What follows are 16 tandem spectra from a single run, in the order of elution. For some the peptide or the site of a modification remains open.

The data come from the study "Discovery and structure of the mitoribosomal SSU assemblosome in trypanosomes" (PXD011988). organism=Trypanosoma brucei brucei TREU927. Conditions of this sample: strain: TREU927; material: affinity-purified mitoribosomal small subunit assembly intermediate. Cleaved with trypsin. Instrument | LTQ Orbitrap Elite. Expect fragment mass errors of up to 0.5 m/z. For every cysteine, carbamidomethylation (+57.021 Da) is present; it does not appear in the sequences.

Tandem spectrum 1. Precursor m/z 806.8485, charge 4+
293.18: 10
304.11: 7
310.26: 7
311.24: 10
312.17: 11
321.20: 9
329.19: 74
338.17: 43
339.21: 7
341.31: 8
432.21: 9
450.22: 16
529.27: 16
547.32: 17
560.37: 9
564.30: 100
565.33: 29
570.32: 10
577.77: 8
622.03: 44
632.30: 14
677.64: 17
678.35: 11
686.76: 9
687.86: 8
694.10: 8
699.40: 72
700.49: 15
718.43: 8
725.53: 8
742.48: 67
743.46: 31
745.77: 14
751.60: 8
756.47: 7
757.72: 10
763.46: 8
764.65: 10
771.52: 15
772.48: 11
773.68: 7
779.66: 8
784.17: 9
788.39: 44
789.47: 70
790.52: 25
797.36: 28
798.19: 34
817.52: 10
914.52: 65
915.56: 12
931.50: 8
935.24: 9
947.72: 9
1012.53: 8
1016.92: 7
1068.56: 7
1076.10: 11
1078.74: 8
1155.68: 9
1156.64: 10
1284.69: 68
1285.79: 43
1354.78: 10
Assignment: unidentified

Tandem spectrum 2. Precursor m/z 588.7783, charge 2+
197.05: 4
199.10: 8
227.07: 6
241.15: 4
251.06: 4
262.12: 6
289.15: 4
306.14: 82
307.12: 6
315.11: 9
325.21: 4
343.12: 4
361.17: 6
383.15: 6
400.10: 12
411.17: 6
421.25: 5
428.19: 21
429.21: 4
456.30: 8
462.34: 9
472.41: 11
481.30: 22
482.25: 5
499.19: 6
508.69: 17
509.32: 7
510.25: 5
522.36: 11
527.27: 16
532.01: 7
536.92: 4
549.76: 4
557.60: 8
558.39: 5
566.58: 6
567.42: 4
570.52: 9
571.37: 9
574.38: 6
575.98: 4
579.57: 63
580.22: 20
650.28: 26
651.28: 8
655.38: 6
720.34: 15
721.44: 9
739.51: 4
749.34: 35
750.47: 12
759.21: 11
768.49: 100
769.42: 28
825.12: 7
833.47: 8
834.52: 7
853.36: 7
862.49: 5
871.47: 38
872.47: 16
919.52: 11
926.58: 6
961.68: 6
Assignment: CPGLVQTN(deam)MR - almost certain, 99%
Formula: C47H81N15O16S2 | Organism: Trypanosoma brucei | Residues the ladder does not order: M9-R10
Ions assigned: [(289.15, "y2-NH3"), (306.14, "y2"), (315.11, "b3"), (421.25, "y3"), (428.19, "b4"), (429.21, "b4 isotope"), (508.69, "y9²⁺"), (509.32, "b5-H2O"), (522.36, "y4"), (527.27, "b5"), (579.57, "p-H2O²⁺"), (650.28, "y5"), (651.28, "y5 isotope"), (655.38, "b6"), (749.34, "y6"), (750.47, "y6 isotope"), (853.36, "b8-H2O"), (862.49, "y7"), (871.47, "b8"), (872.47, "b8 isotope"), (919.52, "y8")]

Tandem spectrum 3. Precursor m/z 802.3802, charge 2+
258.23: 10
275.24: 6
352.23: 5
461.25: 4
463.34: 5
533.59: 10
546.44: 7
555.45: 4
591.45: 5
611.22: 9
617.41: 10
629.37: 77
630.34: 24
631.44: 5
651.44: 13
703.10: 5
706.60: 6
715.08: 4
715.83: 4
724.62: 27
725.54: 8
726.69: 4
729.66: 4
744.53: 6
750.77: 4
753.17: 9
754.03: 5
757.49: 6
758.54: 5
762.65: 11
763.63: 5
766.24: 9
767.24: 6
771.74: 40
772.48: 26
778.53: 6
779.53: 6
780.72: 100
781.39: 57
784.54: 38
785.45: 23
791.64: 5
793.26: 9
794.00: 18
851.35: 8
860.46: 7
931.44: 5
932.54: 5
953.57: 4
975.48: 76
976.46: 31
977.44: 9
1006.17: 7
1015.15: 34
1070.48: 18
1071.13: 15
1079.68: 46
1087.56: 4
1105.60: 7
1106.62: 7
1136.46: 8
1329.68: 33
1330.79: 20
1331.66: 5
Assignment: VGPGSTPLEDPAADQK with a sodium ion in place of a proton (+21.982 Da); the site is not settled - about even, 40%
Ions assigned: [(258.23, "y2-NH3"), (275.24, "y2"), (461.25, "y4"), (611.22, "y6-H2O"), (629.37, "y6"), (630.34, "y6 isotope"), (724.62, "y14²⁺"), (744.53, "y7"), (753.17, "y15²⁺"), (793.26, "p-H2O²⁺"), (860.46, "b9"), (975.48, "b10"), (976.46, "b10 isotope"), (1087.56, "y10-H2O"), (1105.60, "y10"), (1329.68, "b14"), (1330.79, "b14 isotope")]

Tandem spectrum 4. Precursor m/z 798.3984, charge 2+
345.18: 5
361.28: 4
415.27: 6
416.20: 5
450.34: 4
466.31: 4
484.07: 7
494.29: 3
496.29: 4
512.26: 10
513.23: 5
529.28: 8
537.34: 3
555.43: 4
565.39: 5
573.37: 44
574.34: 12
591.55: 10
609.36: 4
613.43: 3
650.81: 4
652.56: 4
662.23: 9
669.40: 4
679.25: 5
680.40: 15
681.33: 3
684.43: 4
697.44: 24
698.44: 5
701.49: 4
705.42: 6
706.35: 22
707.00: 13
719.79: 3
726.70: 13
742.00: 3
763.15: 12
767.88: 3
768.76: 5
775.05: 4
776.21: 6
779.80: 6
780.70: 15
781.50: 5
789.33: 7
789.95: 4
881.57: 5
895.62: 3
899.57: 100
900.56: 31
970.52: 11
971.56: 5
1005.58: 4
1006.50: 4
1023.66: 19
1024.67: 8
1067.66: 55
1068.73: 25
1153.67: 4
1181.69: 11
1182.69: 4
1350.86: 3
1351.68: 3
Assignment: ALN(deam)DNPAPTQPDLTK - highly likely, 85% or ALNDN(deam)PAPTQPDLTK - less likely, 10%
These differ only in where the modification sits.
Formula: C68H110N18O26 | Organism: Trypanosoma brucei | Residues the ladder does not order: N3-D4, P8-T9, P11-D12, L13-K15
Ions assigned for the first candidate: [(361.28, "y3"), (415.27, "b4"), (450.34, "y8²⁺"), (512.26, "b5-NH3"), (529.28, "b5"), (555.43, "y5-H2O"), (573.37, "y5"), (574.34, "y5 isotope"), (591.55, "y11²⁺"), (609.36, "b6-NH3"), (669.40, "a7"), (680.40, "b7-NH3"), (681.33, "b7-NH3 isotope"), (684.43, "y6-NH3"), (697.44, "b7"), (698.44, "b7 isotope"), (701.49, "y6"), (706.35, "y13²⁺"), (763.15, "y14²⁺"), (881.57, "y8-H2O"), (895.62, "b9"), (899.57, "y8"), (900.56, "y8 isotope"), (970.52, "y9"), (971.56, "y9 isotope"), (1005.58, "b10-H2O"), (1006.50, "b10-NH3"), (1023.66, "b10"), (1024.67, "b10 isotope"), (1067.66, "y10"), (1068.73, "y10 isotope"), (1181.69, "y11"), (1182.69, "y11 isotope")]

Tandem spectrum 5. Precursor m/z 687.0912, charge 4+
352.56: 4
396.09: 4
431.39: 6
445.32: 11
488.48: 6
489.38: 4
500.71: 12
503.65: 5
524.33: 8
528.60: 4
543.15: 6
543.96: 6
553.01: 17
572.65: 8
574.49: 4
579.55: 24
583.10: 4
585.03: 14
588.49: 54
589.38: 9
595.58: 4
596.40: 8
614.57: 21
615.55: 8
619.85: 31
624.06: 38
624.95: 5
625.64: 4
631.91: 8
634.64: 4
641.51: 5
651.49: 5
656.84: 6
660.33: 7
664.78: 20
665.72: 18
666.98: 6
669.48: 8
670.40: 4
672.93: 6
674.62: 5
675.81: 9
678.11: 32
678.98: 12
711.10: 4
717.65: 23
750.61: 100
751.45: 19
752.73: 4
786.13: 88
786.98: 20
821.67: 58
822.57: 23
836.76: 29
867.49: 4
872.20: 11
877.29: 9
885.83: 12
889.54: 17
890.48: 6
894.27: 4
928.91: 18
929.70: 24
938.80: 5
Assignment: GEQHGSPPVSQAAPELTEQLVDN(deam)GKR - about even, 55% or GEQHGSPPVSQAAPELTEQ(deam)LVDNGKR - less likely, 25%
These differ only in where the modification sits.
Ions assigned for the first candidate: [(445.32, "b9²⁺"), (500.71, "y13³⁺"), (553.01, "b11²⁺"), (588.49, "b12²⁺"), (596.40, "b6"), (619.85, "y17³⁺"), (624.06, "b13²⁺"), (717.65, "y20³⁺"), (750.61, "y13²⁺"), (786.13, "y14²⁺"), (821.67, "y15²⁺"), (885.83, "y16²⁺"), (889.54, "b9"), (890.48, "b9 isotope"), (928.91, "y17²⁺")]

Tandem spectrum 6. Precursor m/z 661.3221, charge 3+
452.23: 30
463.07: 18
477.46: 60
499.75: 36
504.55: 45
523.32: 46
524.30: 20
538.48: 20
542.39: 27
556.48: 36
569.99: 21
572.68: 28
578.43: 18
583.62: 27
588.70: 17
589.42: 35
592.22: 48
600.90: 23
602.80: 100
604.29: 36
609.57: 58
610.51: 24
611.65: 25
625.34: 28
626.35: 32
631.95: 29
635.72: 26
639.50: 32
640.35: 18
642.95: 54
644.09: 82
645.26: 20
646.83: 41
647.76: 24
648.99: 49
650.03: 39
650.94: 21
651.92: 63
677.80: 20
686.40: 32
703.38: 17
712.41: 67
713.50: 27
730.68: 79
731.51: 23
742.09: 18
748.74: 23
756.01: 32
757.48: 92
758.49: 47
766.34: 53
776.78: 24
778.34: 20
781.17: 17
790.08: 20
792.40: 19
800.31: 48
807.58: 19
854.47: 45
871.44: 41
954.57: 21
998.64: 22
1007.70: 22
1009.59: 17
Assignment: NLNHALN(deam)YGIANYAYNR - about even, 50% or N(deam)LNHALNYGIANYAYNR - less likely, 20% or NLN(deam)HALNYGIANYAYNR - less likely, 20%
These differ only in where the modification sits.
Organism: Trypanosoma brucei
Ions assigned for the first candidate: [(452.23, "y3"), (499.75, "b9²⁺"), (523.32, "y4"), (524.30, "y4 isotope"), (556.48, "b10²⁺"), (592.22, "b11²⁺"), (602.80, "y10²⁺"), (648.99, "b12²⁺"), (686.40, "y5"), (730.68, "b13²⁺"), (766.34, "b14²⁺"), (778.34, "b7"), (800.31, "y6"), (871.44, "y7"), (998.64, "b9")]

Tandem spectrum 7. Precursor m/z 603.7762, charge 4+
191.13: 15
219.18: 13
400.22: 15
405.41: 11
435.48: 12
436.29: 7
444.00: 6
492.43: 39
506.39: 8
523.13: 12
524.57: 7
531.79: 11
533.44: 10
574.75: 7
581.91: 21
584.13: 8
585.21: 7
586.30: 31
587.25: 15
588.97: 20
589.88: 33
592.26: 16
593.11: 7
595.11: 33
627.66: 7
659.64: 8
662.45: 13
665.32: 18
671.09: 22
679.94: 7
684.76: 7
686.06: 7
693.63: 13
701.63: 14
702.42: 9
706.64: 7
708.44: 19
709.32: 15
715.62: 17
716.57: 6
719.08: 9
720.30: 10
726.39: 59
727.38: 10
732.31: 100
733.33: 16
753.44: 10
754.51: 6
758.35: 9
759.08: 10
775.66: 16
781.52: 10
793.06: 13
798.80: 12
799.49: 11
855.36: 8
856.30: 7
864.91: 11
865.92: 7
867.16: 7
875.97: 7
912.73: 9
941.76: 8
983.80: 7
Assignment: AFALQDGGVFFTHPSHEQVMR and a calcium ion in place of two protons (+37.947 Da), position not fixed by the fragments - highly likely, 90%
Organism: Trypanosoma brucei
Ions assigned: [(191.13, "a2"), (219.18, "b2"), (405.41, "y3"), (444.00, "y7²⁺"), (492.43, "y8²⁺"), (523.13, "b10²⁺"), (533.44, "y4"), (662.45, "y5"), (684.76, "y11²⁺"), (708.44, "y18³⁺"), (715.62, "b13²⁺"), (732.31, "y19³⁺"), (758.35, "y12²⁺"), (799.49, "y6"), (864.91, "y15²⁺"), (875.97, "b16²⁺"), (941.76, "y16²⁺")]

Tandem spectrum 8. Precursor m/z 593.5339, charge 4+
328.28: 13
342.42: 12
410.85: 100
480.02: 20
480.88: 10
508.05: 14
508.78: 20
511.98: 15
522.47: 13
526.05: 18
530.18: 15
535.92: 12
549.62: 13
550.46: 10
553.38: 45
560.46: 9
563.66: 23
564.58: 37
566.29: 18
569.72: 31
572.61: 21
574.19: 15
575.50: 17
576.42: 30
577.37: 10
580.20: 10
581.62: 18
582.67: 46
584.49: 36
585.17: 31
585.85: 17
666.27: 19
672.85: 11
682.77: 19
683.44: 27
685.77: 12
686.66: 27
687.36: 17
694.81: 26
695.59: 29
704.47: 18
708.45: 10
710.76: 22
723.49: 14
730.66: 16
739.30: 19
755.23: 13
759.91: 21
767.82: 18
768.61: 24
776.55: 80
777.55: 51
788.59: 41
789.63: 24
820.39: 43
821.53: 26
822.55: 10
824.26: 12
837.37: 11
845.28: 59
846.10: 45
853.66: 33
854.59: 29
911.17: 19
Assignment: DQKDPVIGPEWTYPGIYENK plus a sodium ion in place of a proton (+21.982 Da), site not determined - about even, 40%
Ions assigned: [(342.42, "b6²⁺"), (410.85, "y7²⁺"), (553.38, "y4"), (584.49, "b5"), (666.27, "y5 or b6-NH3"), (683.44, "b6"), (723.49, "y6"), (759.91, "y12²⁺"), (776.55, "b13²⁺"), (788.59, "y13²⁺"), (820.39, "y7"), (821.53, "y7 isotope"), (845.28, "y14²⁺"), (853.66, "b15²⁺ or b8")]

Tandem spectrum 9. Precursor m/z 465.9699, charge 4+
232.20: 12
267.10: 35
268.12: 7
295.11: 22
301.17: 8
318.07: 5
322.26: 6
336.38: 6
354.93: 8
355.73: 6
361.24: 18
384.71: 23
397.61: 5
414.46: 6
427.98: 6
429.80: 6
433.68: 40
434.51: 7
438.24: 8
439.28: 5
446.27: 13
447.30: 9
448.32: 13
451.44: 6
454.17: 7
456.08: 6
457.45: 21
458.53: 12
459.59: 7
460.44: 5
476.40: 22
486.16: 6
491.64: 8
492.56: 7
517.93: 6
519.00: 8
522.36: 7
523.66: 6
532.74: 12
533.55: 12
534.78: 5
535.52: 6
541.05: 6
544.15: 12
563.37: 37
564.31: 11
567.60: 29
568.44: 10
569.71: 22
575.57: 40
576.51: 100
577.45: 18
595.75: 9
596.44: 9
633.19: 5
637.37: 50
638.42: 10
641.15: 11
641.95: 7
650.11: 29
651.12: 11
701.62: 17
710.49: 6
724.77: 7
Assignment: not identified

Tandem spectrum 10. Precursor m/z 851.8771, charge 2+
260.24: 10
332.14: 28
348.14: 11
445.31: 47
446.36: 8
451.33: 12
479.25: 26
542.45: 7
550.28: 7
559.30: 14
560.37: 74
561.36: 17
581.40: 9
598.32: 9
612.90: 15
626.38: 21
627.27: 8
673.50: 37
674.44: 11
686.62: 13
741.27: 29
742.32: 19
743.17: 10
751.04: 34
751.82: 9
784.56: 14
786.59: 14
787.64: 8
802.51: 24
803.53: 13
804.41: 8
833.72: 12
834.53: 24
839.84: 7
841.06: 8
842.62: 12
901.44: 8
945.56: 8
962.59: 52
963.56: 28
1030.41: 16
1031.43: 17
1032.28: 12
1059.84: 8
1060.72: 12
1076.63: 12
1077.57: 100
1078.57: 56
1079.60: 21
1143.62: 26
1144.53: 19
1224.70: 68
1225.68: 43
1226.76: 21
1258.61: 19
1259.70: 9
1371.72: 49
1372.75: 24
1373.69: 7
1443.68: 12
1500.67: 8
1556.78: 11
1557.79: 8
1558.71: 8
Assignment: MAEFFDCELN(deam)GQLK - highly likely, 95%
Formula: C74H111N17O25S2 | Organism: Trypanosoma brucei | Residues the ladder does not order: G11-Q12
Ions assigned: [(260.24, "y2"), (332.14, "b3"), (445.31, "y4"), (446.36, "y4 isotope"), (451.33, "a4"), (479.25, "b4"), (542.45, "y5-H2O"), (560.37, "y5"), (561.36, "y5 isotope"), (598.32, "a5"), (612.90, "y10²⁺"), (626.38, "b5"), (627.27, "b5 isotope"), (673.50, "y6"), (674.44, "y6 isotope"), (686.62, "y11²⁺"), (741.27, "b6"), (751.04, "y12²⁺"), (786.59, "y13²⁺"), (802.51, "y7"), (803.53, "y7 isotope"), (901.44, "b7"), (945.56, "y8-NH3"), (962.59, "y8"), (963.56, "y8 isotope"), (1030.41, "b8"), (1077.57, "y9"), (1078.57, "y9 isotope"), (1143.62, "b9"), (1144.53, "b9 isotope"), (1224.70, "y10"), (1225.68, "y10 isotope"), (1258.61, "b10"), (1259.70, "b10 isotope"), (1371.72, "y11"), (1372.75, "y11 isotope"), (1443.68, "b12"), (1500.67, "y12"), (1556.78, "b13"), (1557.79, "b13 isotope")]

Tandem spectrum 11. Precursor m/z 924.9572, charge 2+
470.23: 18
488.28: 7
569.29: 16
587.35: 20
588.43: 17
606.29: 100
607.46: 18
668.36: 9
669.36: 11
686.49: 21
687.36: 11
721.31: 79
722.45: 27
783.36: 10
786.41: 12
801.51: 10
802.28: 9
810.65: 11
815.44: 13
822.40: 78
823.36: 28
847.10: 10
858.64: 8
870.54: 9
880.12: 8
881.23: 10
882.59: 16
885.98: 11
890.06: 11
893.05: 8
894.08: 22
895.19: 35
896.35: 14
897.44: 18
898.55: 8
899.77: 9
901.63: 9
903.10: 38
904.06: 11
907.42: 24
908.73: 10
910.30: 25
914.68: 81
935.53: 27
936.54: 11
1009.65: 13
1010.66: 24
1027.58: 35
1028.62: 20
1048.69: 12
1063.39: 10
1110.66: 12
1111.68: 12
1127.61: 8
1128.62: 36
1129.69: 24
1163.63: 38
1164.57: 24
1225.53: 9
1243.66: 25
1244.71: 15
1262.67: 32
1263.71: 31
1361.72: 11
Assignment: EVQMVVDIITN(deam)PTCTK - almost certain, 99%
Formula: C78H133N19O28S2 | Organism: Trypanosoma brucei | Residues the ladder does not order: E1-M4, P12-K16
Ions assigned: [(470.23, "b4-H2O"), (488.28, "b4"), (569.29, "b5-H2O"), (587.35, "b5"), (606.29, "y5"), (607.46, "y5 isotope"), (668.36, "b6-H2O"), (669.36, "b6-NH3"), (686.49, "b6"), (687.36, "b6 isotope"), (721.31, "y6"), (722.45, "y6 isotope"), (783.36, "b7-H2O"), (801.51, "b7"), (822.40, "y7"), (823.36, "y7 isotope"), (897.44, "b8-NH3"), (898.55, "b8-NH3 isotope"), (914.68, "b8"), (935.53, "y8"), (936.54, "y8 isotope"), (1009.65, "b9-H2O"), (1027.58, "b9"), (1028.62, "b9 isotope"), (1048.69, "y9"), (1110.66, "b10-H2O"), (1128.62, "b10"), (1129.69, "b10 isotope"), (1163.63, "y10"), (1164.57, "y10 isotope"), (1243.66, "b11"), (1244.71, "b11 isotope"), (1262.67, "y11"), (1263.71, "y11 isotope"), (1361.72, "y12")]

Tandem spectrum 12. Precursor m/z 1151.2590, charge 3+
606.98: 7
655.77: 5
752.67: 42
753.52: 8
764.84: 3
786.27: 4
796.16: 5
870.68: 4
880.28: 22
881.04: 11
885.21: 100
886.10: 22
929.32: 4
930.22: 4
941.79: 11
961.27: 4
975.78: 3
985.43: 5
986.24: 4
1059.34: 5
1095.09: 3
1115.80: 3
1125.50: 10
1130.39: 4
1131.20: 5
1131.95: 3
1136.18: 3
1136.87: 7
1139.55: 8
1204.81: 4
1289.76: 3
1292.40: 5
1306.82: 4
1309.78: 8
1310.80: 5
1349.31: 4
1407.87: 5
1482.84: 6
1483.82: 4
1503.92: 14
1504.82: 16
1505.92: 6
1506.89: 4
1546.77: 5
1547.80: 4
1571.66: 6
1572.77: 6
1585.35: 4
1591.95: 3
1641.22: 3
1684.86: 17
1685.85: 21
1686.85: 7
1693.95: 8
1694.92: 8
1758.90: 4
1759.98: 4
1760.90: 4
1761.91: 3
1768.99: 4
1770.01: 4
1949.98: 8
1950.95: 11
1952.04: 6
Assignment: GLLSAELADGHAAEFPIPASPSVETFLGEGKPSR with an M+1 precursor - highly likely, 85%
Formula: C154H240N40O50 | Organism: Trypanosoma brucei | Residues the ladder does not order: G1-I17, P18-S20, P21-K31, P32-R34
Ions assigned: [(752.67, "y14²⁺"), (880.28, "y17²⁺"), (1503.92, "y14"), (1546.77, "b31²⁺"), (1572.77, "y15-H2O"), (1758.90, "y17"), (1759.98, "y17 isotope"), (1950.95, "y19-H2O")]

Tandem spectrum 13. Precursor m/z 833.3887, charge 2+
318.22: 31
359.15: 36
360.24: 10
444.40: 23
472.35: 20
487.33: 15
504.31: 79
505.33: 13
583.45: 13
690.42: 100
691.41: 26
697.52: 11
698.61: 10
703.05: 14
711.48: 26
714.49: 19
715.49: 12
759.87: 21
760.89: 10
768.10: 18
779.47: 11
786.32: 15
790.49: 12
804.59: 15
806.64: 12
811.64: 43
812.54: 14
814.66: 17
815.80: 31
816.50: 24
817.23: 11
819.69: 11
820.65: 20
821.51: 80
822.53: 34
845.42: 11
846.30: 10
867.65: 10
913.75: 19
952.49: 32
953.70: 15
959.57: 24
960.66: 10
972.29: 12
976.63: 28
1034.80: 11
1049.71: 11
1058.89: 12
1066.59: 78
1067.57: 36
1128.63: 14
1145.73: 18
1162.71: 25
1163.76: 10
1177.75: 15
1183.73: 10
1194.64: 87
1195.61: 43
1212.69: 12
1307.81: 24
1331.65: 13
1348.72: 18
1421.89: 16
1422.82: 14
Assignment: MLNIQNMMWWNGK - almost certain, 99%
Formula: C74H112N20O18S3 | Organism: Trypanosoma brucei | Cleavage: one end was not made by the enzyme | Residues the ladder does not order: N11-K13
Ions assigned: [(318.22, "y3"), (359.15, "b3"), (360.24, "b3 isotope"), (444.40, "a4"), (472.35, "b4"), (487.33, "y4-NH3"), (504.31, "y4"), (505.33, "y4 isotope"), (583.45, "b5-NH3"), (690.42, "y5"), (691.41, "y5 isotope"), (697.52, "b6-NH3"), (711.48, "y11²⁺"), (714.49, "b6"), (768.10, "y12²⁺"), (821.51, "y6"), (822.53, "y6 isotope"), (845.42, "b7"), (952.49, "y7"), (959.57, "b8-NH3"), (960.66, "b8-NH3 isotope"), (976.63, "b8"), (1066.59, "y8"), (1067.57, "y8 isotope"), (1162.71, "b9"), (1163.76, "b9 isotope"), (1194.64, "y9"), (1195.61, "y9 isotope"), (1307.81, "y10"), (1331.65, "b10-NH3"), (1348.72, "b10"), (1421.89, "y11"), (1422.82, "y11 isotope")]

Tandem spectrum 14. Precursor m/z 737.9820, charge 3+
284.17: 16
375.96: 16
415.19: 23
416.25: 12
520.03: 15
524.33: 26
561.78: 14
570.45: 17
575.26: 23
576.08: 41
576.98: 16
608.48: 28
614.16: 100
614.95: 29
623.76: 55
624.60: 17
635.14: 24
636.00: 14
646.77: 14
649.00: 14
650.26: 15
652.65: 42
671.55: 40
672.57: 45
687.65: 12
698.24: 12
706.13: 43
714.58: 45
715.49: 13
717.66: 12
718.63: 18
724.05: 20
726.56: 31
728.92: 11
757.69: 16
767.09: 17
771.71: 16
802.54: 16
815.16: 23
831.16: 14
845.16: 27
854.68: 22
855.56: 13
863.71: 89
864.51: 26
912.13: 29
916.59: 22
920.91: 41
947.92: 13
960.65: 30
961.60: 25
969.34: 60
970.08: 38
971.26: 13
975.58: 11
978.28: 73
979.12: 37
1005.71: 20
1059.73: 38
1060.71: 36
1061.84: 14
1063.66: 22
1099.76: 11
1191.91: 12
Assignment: AWDNPPPFGEFNMFYSVR + a potassium ion in place of a proton (+37.956 Da) (site open) - highly likely, 90%
Organism: Trypanosoma brucei
Ions assigned: [(524.33, "y4"), (575.26, "b10²⁺"), (649.00, "b11²⁺"), (671.55, "y5"), (706.13, "b12²⁺"), (717.66, "y11²⁺"), (802.54, "y6"), (815.16, "y13²⁺"), (845.16, "b14²⁺"), (863.71, "y14²⁺"), (916.59, "y7"), (970.08, "b16²⁺"), (978.28, "y16²⁺"), (1063.66, "y8")]

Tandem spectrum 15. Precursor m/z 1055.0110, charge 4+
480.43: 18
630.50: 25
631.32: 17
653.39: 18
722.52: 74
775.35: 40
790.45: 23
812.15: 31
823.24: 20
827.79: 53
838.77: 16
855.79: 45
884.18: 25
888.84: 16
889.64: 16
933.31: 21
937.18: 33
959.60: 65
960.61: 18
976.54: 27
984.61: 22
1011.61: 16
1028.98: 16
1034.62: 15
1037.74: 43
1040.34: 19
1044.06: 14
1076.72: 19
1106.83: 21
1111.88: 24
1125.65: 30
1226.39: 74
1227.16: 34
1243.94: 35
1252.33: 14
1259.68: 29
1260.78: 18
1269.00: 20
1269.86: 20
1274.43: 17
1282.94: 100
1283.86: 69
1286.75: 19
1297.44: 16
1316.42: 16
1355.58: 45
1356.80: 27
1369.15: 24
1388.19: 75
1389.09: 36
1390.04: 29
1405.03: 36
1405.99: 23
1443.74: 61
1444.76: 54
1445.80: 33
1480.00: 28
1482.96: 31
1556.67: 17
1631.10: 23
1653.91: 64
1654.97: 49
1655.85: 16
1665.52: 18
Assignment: no reliable match

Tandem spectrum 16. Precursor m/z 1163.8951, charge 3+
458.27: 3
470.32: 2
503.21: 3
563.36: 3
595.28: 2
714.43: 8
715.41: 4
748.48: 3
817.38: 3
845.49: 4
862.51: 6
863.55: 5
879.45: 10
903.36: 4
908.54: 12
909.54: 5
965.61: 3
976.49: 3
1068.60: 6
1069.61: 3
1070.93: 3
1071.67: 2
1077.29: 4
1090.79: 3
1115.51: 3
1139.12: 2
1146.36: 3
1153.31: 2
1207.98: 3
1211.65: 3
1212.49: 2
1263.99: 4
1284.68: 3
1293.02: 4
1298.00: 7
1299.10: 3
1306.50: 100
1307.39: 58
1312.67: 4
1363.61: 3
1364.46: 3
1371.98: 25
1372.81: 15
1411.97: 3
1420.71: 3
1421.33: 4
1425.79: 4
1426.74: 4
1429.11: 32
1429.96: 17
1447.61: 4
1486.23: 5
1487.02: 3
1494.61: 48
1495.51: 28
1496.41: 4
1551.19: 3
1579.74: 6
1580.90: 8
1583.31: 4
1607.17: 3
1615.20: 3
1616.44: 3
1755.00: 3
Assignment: FNAGIMNMPTPSLILLSELNNECPTFADVMK and a sodium ion in place of a proton (+21.982 Da), position not fixed by the fragments - highly likely, 90%
Organism: Trypanosoma brucei
Ions assigned: [(503.21, "b5"), (563.36, "y5"), (748.48, "b7"), (845.49, "y14²⁺"), (862.51, "b8-NH3"), (879.45, "b8"), (908.54, "y8"), (909.54, "y8 isotope"), (976.49, "b9"), (1068.60, "y9"), (1069.61, "y9 isotope"), (1211.65, "b22²⁺"), (1306.50, "y23²⁺"), (1371.98, "y24²⁺"), (1425.79, "y12"), (1426.74, "y12 isotope"), (1429.11, "y25²⁺"), (1494.61, "y26²⁺")]